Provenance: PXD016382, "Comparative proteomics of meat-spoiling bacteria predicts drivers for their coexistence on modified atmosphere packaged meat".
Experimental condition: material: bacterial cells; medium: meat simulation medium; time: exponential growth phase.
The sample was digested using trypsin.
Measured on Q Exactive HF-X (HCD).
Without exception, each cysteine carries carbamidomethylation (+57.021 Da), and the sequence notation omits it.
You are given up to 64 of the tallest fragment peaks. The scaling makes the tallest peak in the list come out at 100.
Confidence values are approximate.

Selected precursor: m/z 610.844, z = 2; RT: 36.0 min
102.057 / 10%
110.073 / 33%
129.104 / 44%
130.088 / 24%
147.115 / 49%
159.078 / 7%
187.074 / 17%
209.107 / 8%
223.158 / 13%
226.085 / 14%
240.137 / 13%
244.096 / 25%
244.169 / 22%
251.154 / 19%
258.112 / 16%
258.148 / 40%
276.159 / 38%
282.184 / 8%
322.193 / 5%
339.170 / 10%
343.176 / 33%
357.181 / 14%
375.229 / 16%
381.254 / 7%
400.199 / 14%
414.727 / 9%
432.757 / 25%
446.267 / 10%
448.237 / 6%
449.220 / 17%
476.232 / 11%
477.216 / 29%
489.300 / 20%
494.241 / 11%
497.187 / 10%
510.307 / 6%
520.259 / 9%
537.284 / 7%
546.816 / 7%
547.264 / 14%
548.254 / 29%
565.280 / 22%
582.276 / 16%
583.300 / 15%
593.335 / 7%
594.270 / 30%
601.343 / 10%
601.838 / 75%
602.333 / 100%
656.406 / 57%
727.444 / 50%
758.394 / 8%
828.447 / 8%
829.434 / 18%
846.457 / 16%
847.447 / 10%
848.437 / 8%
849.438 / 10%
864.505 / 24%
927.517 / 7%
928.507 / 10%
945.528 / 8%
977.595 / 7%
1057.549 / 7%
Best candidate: QDLHAPLAVEK, 0.99
Calculated monoisotopic mass: 1219.6561 Da; Share of listed intensity explained: 78%; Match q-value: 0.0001; Precursor neutral mass: 1219.673 Da; Residues whose order the peaks leave open: P6-L7
Fragment ions: p-NH3 2+ (602.333), p-H2O 2+ (601.838), y(6) (656.406), y(7) (727.444), y(1) (147.115), y(1)-H2O (129.104), y(2)-H2O (258.148), y(2) (276.159), imm H (110.073), b(5)-NH3 (548.254), b(4)-NH3 (477.216), y(8) 2+ (432.757), b(2) (244.096), y(1)-NH3 (130.088), y(8) (864.505), b(5) (565.280), y(9) 2+ (489.300), internal-LH (251.154), b(8)-NH3 (829.434), b(8) (846.457), y(3) (375.229), b(5)-H2O (547.264), b(2)-H2O (226.085), b(3) (357.181), internal-LH-CO (223.158), b(4) (494.241), b(4)-H2O (476.232), b(9)-NH3 (928.507), imm E (102.057), y(4) (446.267), b(3)-H2O (339.170), b(8)-H2O 2+ (414.727), b(7)-NH3 (758.394), b(9) (945.528), b(8)-H2O (828.447), internal-HA (209.107), internal-APL (282.184), b(9)-H2O (927.517), y(9) (977.595), a(5) (537.284), b(10)-NH3 (1057.549), internal-PLAV (381.254), y(10) 2+ (546.816), internal-LHA (322.193)